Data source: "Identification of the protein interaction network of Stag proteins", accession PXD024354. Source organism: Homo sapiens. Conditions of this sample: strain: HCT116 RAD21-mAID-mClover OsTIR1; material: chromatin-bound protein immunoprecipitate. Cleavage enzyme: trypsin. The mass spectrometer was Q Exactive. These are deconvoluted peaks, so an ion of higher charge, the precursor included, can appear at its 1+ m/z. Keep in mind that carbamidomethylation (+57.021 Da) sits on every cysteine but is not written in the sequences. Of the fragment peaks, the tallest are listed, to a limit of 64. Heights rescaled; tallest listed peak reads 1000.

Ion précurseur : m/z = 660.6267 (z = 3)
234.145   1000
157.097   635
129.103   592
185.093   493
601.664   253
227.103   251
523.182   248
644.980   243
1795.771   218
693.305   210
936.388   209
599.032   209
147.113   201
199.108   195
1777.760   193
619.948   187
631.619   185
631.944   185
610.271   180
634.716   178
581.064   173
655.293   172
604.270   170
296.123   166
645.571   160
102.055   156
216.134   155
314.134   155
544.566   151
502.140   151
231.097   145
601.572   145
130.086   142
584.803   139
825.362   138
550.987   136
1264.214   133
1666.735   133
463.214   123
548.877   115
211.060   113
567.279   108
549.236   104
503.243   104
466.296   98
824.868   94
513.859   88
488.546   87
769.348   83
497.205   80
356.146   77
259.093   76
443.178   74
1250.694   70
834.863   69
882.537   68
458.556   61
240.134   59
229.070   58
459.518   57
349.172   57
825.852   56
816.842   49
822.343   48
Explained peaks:
- 102.055: immonium E
- 129.103: y1-H2O
- 130.086: y1-NH3
- 147.113: y1
- 157.097: a2
- 185.093: b2
- 199.108: PE-CO internal
- 216.134: y2-H2O
- 227.103: PE internal
- 231.097: ET internal
- 234.145: y2
- 259.093: EE internal
- 296.123: b3-H2O
- 314.134: b3
- 349.172: y3
- 356.146: PEE internal
- 443.178: b4
- 463.214: y4
- 631.619: y16³⁺
- 693.305: y6
- 769.348: y13²⁺
- 822.343: y7
- 824.868: y14-H2O²⁺
- 825.362: y14-NH3²⁺
- 936.388: y8
- 1666.735: y14
- 1777.760: y15-H2O
- 1795.771: y15
Likeliest peptide: SPEETEKDKNETENDSK
Est. probability: 0.99
Theoretical neutral mass: 1978.8603 Da
Mass error: -1.0 ppm
Matched intensity: 57%
Bonds covered: 11 of 16
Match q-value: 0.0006
Source protein: Nucleosome-remodeling factor subunit BPTF (BPTF, Q12830)
Protein positions: 572-588
Species: Homo sapiens
Neutral mass: 1978.858 Da